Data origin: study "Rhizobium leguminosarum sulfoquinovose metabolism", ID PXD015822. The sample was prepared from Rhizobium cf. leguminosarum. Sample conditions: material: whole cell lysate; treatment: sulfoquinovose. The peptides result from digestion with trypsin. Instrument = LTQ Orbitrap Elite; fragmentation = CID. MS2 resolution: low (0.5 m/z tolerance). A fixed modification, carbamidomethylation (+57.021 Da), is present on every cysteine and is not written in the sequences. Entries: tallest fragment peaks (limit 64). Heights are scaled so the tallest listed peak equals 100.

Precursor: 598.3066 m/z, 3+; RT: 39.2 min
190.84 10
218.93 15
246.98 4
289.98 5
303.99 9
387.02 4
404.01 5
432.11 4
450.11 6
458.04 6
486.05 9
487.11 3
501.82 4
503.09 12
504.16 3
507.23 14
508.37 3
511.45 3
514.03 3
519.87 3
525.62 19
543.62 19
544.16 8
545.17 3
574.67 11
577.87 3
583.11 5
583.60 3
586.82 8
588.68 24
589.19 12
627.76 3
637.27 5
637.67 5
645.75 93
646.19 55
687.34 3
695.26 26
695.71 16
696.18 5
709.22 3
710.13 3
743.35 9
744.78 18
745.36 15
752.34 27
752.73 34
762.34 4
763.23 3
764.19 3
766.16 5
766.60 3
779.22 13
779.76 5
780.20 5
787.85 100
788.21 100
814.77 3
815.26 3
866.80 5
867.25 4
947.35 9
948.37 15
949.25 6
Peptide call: AFANVNYNRPTIAADR
Assignment confidence: 99%
Modifications: none | Monoisotopic mass: 1791.9016 Da | Mass error: -2.0 ppm | Cleavages seen: 9 of 15 | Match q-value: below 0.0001 | Measured neutral mass: 1791.898 Da | Residues the ladder does not order: A1-F2, A3-N4, T11-I12, A13-R16
Fragment annotation:
mz,ion
190.84,a(2)
218.93,b(2)
404.01,b(4)
432.11,y(4)
450.11,y(8) 2+
486.05,b(5)-NH3
487.11,b(5)-NH3 M+1
503.09,b(5)
504.16,b(5) M+1
507.23,y(9) 2+
525.62,b(9) 2+ or y(14) 3+
574.67,y(15) 3+ or b(10) 2+
588.68,y(10) 2+
645.75,y(11) 2+
646.19,y(6)
695.26,y(12) 2+
743.35,y(7)
752.34,y(13) 2+ or b(14) 2+
787.85,y(14) 2+